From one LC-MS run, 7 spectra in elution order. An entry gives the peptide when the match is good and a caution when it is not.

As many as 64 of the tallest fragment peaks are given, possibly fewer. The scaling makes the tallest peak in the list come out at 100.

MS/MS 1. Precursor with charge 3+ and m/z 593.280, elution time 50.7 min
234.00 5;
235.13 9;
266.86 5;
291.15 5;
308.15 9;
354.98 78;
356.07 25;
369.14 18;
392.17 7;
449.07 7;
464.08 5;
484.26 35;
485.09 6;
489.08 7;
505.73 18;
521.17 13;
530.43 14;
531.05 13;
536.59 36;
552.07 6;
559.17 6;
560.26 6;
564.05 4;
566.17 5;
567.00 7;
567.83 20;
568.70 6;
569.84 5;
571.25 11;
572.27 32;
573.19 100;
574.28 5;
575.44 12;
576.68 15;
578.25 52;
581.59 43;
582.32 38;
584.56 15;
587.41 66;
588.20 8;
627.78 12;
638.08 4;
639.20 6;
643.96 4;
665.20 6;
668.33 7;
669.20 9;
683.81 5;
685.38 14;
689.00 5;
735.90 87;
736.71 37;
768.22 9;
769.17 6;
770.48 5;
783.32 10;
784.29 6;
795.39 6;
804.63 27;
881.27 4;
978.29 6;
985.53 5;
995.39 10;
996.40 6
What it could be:
1. [Carbamidomethyl]-LHTDDELNWLDHGR (70%)
2. LH[Carbamidomethyl]TDDELNWLDHGR (15%)
The peaks do not settle the modification site.
Peak labels (first sequence):
234.00 5 ?;
235.13 9 ?;
266.86 5 ?;
291.15 5 ?;
308.15 9 b2;
354.98 78 ?;
356.07 25 ?;
369.14 18 y3;
392.17 7 ?;
449.07 7 ?;
464.08 5 ?;
484.26 35 y4;
485.09 6 y4 isotope;
489.08 7 ?;
505.73 18 y8++;
521.17 13 ?;
530.43 14 ?;
531.05 13 ?;
536.59 36 y13+++;
552.07 6 ?;
559.17 6 ?;
560.26 6 ?;
564.05 4 ?;
566.17 5 ?;
567.00 7 ?;
567.83 20 ?;
568.70 6 ?;
569.84 5 ?;
571.25 11 ?;
572.27 32 ?;
573.19 100 ?;
574.28 5 ?;
575.44 12 ?;
576.68 15 ?;
578.25 52 ?;
581.59 43 ?;
582.32 38 b9-H2O++;
584.56 15 ?;
587.41 66 prec-H2O+++;
588.20 8 ?;
627.78 12 y10++;
638.08 4 ?;
639.20 6 b5;
643.96 4 ?;
665.20 6 ?;
668.33 7 ?;
669.20 9 ?;
683.81 5 ?;
685.38 14 y11++;
689.00 5 ?;
735.90 87 y12++;
736.71 37 ?;
768.22 9 b6;
769.17 6 ?;
770.48 5 ?;
783.32 10 y6;
784.29 6 y6 isotope;
795.39 6 ?;
804.63 27 y13++;
881.27 4 b7;
978.29 6 ?;
985.53 5 ?;
995.39 10 b8;
996.40 6 b8 isotope

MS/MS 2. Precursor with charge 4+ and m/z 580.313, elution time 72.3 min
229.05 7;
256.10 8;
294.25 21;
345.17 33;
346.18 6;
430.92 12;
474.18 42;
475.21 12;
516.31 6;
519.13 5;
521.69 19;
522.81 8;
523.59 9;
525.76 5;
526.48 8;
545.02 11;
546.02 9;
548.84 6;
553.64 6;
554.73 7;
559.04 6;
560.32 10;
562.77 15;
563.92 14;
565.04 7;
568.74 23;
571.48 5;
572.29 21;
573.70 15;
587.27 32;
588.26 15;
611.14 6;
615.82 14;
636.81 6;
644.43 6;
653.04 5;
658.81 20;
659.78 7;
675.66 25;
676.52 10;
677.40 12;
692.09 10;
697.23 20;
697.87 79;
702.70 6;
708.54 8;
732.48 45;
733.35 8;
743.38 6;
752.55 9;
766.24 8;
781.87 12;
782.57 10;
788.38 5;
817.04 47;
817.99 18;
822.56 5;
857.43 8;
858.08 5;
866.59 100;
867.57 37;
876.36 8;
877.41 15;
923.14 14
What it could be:
1. LDPHLVLDQLRC[Carbamidomethyl]N[Deamidated]GVLEGIR (85%)
Elemental formula: C100H168N30O31S
Calculated monoisotopic mass: 2317.2213 Da
Backbone bonds with an ion: 10 of 19
Peak labels:
229.05 7 b2;
256.10 8 ?;
294.25 21 y5++;
345.17 33 y3;
346.18 6 ?;
430.92 12 ?;
474.18 42 y4;
475.21 12 y4 isotope;
516.31 6 b9++;
519.13 5 ?;
521.69 19 ?;
522.81 8 ?;
523.59 9 ?;
525.76 5 ?;
526.48 8 ?;
545.02 11 b14+++;
546.02 9 ?;
548.84 6 ?;
553.64 6 ?;
554.73 7 ?;
559.04 6 ?;
560.32 10 ?;
562.77 15 ?;
563.92 14 ?;
565.04 7 ?;
568.74 23 ?;
571.48 5 ?;
572.29 21 ?;
573.70 15 ?;
587.27 32 y5;
588.26 15 y5 isotope;
611.14 6 ?;
615.82 14 b16+++;
636.81 6 ?;
644.43 6 y11++;
653.04 5 ?;
658.81 20 b17+++;
659.78 7 ?;
675.66 25 ?;
676.52 10 ?;
677.40 12 ?;
692.09 10 ?;
697.23 20 ?;
697.87 79 ?;
702.70 6 ?;
708.54 8 y12++;
732.48 45 ?;
733.35 8 ?;
743.38 6 y7;
752.55 9 ?;
766.24 8 y13++;
781.87 12 ?;
782.57 10 ?;
788.38 5 ?;
817.04 47 b14++;
817.99 18 ?;
822.56 5 y14++;
857.43 8 b15-H2O++;
858.08 5 ?;
866.59 100 b15++;
867.57 37 ?;
876.36 8 ?;
877.41 15 ?;
923.14 14 b16++

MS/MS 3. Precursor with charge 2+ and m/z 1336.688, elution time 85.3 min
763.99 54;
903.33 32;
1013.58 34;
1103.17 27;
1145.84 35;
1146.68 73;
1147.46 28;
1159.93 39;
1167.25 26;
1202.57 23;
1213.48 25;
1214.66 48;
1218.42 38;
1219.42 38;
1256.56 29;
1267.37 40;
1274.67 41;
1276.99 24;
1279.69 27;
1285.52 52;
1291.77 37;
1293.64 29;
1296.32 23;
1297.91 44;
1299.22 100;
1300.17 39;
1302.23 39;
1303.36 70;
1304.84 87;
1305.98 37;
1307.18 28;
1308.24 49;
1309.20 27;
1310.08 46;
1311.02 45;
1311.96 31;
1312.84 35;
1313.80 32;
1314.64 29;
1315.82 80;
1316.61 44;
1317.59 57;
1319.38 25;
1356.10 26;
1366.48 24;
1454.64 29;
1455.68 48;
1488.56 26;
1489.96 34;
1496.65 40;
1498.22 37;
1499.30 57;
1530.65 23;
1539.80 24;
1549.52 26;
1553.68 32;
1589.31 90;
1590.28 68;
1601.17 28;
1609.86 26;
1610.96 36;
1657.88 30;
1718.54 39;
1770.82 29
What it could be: not identified

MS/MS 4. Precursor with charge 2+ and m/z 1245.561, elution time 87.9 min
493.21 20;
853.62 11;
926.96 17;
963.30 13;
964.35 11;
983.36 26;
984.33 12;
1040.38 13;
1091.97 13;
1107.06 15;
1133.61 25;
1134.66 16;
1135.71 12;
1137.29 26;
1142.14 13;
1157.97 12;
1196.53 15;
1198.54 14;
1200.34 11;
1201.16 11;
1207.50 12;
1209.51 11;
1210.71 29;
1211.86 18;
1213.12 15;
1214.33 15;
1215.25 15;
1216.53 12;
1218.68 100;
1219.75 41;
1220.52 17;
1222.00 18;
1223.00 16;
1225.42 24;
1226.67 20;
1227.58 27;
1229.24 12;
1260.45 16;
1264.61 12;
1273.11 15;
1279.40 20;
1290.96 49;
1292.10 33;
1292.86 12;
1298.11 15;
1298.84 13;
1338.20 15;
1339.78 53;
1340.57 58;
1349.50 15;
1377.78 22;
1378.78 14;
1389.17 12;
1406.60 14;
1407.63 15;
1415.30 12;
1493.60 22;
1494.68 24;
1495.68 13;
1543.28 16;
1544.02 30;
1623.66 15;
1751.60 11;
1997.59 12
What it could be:
1. FC[Carbamidomethyl]LEGMEESGSEGLDELIFAQK as its M+1 isotope (65%)
Peak labels:
493.21 20 y4;
853.62 11 ?;
926.96 17 ?;
963.30 13 y8;
964.35 11 ?;
983.36 26 ?;
984.33 12 ?;
1040.38 13 ?;
1091.97 13 ?;
1107.06 15 ?;
1133.61 25 y10;
1134.66 16 y10 isotope;
1135.71 12 ?;
1137.29 26 ?;
1142.14 13 ?;
1157.97 12 ?;
1196.53 15 ?;
1198.54 14 ?;
1200.34 11 ?;
1201.16 11 ?;
1207.50 12 ?;
1209.51 11 b11-H2O;
1210.71 29 ?;
1211.86 18 ?;
1213.12 15 ?;
1214.33 15 ?;
1215.25 15 ?;
1216.53 12 ?;
1218.68 100 ?;
1219.75 41 ?;
1220.52 17 ?;
1222.00 18 ?;
1223.00 16 ?;
1225.42 24 ?;
1226.67 20 ?;
1227.58 27 b11;
1229.24 12 ?;
1260.45 16 ?;
1264.61 12 ?;
1273.11 15 ?;
1279.40 20 ?;
1290.96 49 ?;
1292.10 33 ?;
1292.86 12 ?;
1298.11 15 ?;
1298.84 13 ?;
1338.20 15 ?;
1339.78 53 ?;
1340.57 58 ?;
1349.50 15 y12;
1377.78 22 ?;
1378.78 14 ?;
1389.17 12 ?;
1406.60 14 y13;
1407.63 15 y13 isotope;
1415.30 12 ?;
1493.60 22 y14;
1494.68 24 y14 isotope;
1495.68 13 ?;
1543.28 16 ?;
1544.02 30 ?;
1623.66 15 b15-H2O;
1751.60 11 y16;
1997.59 12 ?

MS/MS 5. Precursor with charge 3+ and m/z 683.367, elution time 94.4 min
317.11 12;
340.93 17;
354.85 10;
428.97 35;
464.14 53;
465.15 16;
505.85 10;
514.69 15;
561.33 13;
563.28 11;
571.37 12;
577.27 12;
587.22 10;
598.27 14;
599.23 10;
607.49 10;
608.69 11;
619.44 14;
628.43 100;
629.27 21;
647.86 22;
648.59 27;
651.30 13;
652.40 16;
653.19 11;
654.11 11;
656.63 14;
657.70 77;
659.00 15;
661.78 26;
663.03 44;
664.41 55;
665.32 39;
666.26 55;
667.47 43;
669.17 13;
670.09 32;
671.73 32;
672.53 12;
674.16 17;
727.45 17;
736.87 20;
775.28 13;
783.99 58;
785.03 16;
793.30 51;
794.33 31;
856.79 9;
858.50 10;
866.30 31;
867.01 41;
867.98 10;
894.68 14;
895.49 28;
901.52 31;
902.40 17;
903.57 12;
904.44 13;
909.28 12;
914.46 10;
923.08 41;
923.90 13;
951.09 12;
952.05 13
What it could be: unidentified

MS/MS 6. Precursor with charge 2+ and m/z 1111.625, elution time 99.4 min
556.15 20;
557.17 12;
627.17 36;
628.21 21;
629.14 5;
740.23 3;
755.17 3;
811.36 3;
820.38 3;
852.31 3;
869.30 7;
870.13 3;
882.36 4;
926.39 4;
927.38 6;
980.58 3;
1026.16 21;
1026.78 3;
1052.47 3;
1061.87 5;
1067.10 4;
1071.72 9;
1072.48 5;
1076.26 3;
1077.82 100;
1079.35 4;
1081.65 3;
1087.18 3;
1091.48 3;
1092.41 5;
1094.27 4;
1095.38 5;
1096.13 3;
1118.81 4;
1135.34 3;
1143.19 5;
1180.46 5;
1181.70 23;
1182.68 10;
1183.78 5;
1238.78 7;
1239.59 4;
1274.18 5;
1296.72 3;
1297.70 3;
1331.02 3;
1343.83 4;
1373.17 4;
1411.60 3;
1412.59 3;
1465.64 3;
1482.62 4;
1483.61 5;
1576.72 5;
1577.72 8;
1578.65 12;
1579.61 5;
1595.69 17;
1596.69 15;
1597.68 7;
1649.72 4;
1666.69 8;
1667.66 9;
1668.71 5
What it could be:
1. [Carbamidomethyl]-SISTSLPVLDLIDAIAPNAVR (40%)
Peak labels:
556.15 20 y5;
557.17 12 ?;
627.17 36 y6;
628.21 21 ?;
629.14 5 ?;
740.23 3 ?;
755.17 3 ?;
811.36 3 y8;
820.38 3 ?;
852.31 3 ?;
869.30 7 ?;
870.13 3 ?;
882.36 4 ?;
926.39 4 y9;
927.38 6 a9;
980.58 3 ?;
1026.16 21 ?;
1026.78 3 ?;
1052.47 3 b10-H2O;
1061.87 5 ?;
1067.10 4 ?;
1071.72 9 ?;
1072.48 5 ?;
1076.26 3 ?;
1077.82 100 ?;
1079.35 4 ?;
1081.65 3 ?;
1087.18 3 ?;
1091.48 3 ?;
1092.41 5 ?;
1094.27 4 ?;
1095.38 5 ?;
1096.13 3 ?;
1118.81 4 ?;
1135.34 3 ?;
1143.19 5 ?;
1180.46 5 ?;
1181.70 23 ?;
1182.68 10 ?;
1183.78 5 ?;
1238.78 7 ?;
1239.59 4 ?;
1274.18 5 ?;
1296.72 3 b12;
1297.70 3 b12 isotope;
1331.02 3 ?;
1343.83 4 ?;
1373.17 4 ?;
1411.60 3 b13;
1412.59 3 b13 isotope;
1465.64 3 ?;
1482.62 4 b14;
1483.61 5 ?;
1576.72 5 y15;
1577.72 8 b15-H2O;
1578.65 12 ?;
1579.61 5 ?;
1595.69 17 b15;
1596.69 15 b15 isotope;
1597.68 7 ?;
1649.72 4 ?;
1666.69 8 b16;
1667.66 9 b16 isotope;
1668.71 5 ?

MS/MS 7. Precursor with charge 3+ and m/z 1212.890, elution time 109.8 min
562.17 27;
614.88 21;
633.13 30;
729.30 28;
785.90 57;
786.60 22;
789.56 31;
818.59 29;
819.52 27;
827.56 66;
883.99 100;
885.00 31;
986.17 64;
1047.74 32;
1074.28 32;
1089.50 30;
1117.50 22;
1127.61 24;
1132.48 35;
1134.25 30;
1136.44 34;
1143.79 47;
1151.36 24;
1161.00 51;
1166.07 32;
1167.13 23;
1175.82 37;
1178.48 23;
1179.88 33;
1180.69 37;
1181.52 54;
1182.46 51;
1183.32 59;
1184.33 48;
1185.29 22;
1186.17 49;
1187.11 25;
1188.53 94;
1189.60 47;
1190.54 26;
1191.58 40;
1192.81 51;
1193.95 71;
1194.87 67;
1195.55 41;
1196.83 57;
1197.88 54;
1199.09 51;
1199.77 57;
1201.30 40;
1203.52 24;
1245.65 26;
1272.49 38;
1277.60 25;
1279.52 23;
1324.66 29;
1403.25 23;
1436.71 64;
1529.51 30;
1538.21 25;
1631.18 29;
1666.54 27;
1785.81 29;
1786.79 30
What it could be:
1. DSTLIMQLLRD[Carbamidomethyl]NLTLWTSDTQGDEAEAGEGGEN (10%)
2. DSTLIM[Carbamidomethyl]QLLRDNLTLWTSDTQGDEAEAGEGGEN (10%)
3. [Carbamidomethyl]-DSTLIMQLLRDNLTLWTSDTQGDEAEAGEGGEN (5%)
The peaks do not settle the modification site.
Peak labels (first sequence):
562.17 27 y6;
614.88 21 ?;
633.13 30 y7;
729.30 28 b12++;
785.90 57 b13++;
786.60 22 ?;
789.56 31 b7;
818.59 29 ?;
819.52 27 ?;
827.56 66 ?;
883.99 100 ?;
885.00 31 ?;
986.17 64 b16++;
1047.74 32 ?;
1074.28 32 ?;
1089.50 30 ?;
1117.50 22 y12-NH3;
1127.61 24 ?;
1132.48 35 ?;
1134.25 30 y12;
1136.44 34 ?;
1143.79 47 ?;
1151.36 24 ?;
1161.00 51 ?;
1166.07 32 ?;
1167.13 23 ?;
1175.82 37 ?;
1178.48 23 ?;
1179.88 33 ?;
1180.69 37 ?;
1181.52 54 ?;
1182.46 51 ?;
1183.32 59 ?;
1184.33 48 ?;
1185.29 22 ?;
1186.17 49 ?;
1187.11 25 ?;
1188.53 94 b20++;
1189.60 47 ?;
1190.54 26 ?;
1191.58 40 ?;
1192.81 51 ?;
1193.95 71 ?;
1194.87 67 ?;
1195.55 41 ?;
1196.83 57 ?;
1197.88 54 ?;
1199.09 51 ?;
1199.77 57 ?;
1201.30 40 ?;
1203.52 24 ?;
1245.65 26 ?;
1272.49 38 ?;
1277.60 25 ?;
1279.52 23 ?;
1324.66 29 ?;
1403.25 23 ?;
1436.71 64 ?;
1529.51 30 b27-H2O++;
1538.21 25 b27++;
1631.18 29 b29++;
1666.54 27 y17;
1785.81 29 ?;
1786.79 30 ?

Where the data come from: Digestion: trypsin. Precursors were fragmented using CID. Fragments were measured at unit resolution, so match them within 0.5 m/z.